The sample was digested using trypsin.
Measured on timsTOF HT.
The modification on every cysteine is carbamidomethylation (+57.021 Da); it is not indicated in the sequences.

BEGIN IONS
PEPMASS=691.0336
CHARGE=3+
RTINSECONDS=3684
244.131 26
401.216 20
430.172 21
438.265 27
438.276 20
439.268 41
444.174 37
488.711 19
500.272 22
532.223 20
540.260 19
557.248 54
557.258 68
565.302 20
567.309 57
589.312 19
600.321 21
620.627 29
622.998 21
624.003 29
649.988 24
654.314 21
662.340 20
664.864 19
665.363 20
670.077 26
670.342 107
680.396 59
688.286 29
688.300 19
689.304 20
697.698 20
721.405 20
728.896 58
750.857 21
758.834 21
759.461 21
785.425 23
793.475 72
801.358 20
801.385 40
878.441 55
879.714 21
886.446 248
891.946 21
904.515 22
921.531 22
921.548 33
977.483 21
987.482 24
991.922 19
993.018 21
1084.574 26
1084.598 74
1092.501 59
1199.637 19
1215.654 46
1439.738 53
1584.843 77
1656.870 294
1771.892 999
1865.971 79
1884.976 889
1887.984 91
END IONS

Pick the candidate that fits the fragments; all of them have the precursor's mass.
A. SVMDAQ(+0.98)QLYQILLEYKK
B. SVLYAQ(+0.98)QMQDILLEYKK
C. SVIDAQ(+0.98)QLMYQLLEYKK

Final answer: C, SVIDAQ(+0.98)QLMYQLLEYKK. Matched b and y ions per candidate: 5 for A, 7 for B and 14 for C.

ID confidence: 85%
Annotation: 438.28 -> y3 | 444.17 -> internal DAQ(+0.98)Q | 567.31 -> y4 | 664.86 -> y10²⁺ | 665.36 -> y10²⁺ 13C | 680.40 -> y5 | 728.90 -> y11²⁺ | 793.48 -> y6 | 886.45 -> y14²⁺ | 904.52 -> y7-NH3 | 921.55 -> y7 | 987.48 -> b9 | 1084.60 -> y8 | 1215.65 -> y9 | 1439.74 -> y11-NH3 | 1656.87 -> y13 | 1771.89 -> y14 | 1884.98 -> y15